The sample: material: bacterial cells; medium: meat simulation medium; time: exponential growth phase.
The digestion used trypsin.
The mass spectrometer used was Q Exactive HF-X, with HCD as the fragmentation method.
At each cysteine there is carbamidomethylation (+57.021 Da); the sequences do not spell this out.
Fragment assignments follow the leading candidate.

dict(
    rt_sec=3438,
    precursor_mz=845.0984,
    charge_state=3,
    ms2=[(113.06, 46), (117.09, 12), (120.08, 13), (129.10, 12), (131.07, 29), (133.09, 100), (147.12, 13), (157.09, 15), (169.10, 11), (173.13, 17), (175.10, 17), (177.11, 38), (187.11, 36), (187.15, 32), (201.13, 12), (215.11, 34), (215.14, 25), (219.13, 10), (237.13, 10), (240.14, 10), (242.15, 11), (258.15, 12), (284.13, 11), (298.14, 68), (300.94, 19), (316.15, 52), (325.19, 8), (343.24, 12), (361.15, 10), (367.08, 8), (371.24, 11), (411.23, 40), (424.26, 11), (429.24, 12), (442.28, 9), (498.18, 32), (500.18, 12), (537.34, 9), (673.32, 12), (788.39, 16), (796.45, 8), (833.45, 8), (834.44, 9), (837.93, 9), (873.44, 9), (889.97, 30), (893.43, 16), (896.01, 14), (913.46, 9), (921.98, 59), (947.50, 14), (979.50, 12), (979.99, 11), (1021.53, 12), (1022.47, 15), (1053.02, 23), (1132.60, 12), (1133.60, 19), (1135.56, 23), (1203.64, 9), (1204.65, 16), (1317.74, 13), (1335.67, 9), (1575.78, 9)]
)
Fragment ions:
- imm(F), 120.08
- y1-H2O, 129.10
- y1, 147.12
- a2, 187.11
- b2, 215.11
- internal-VGT-H2O, 240.14
- internal-VGT, 258.15
- internal-DPA, 284.13
- b3-H2O, 298.14
- b3, 316.15
- internal-PAVG, 325.19
- b4-H2O, 411.23
- b4, 429.24
- y5, 673.32
- b7, 788.39
- y15^2+, 837.93
- y7, 873.44
- y17-CH4SO^2+, 889.97
- y17-NH3^2+, 913.46
- y17^2+, 921.98
- y18^2+, 979.50
- y19^2+, 1053.02
- y14, 1575.78
Rank 1: DVTIFDPAVGTGNLLM(ox)TVHNQM(ox)K (very likely)
Mods: oxidation on M16 and oxidation on M22
Molecular formula: C109H177N29O36S2
Calculated monoisotopic mass: 2532.2352 Da
Cleavages seen: 11 of 22
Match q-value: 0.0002
Taxon: Brochothrix thermosphacta
Precursor neutral mass: 2532.273 Da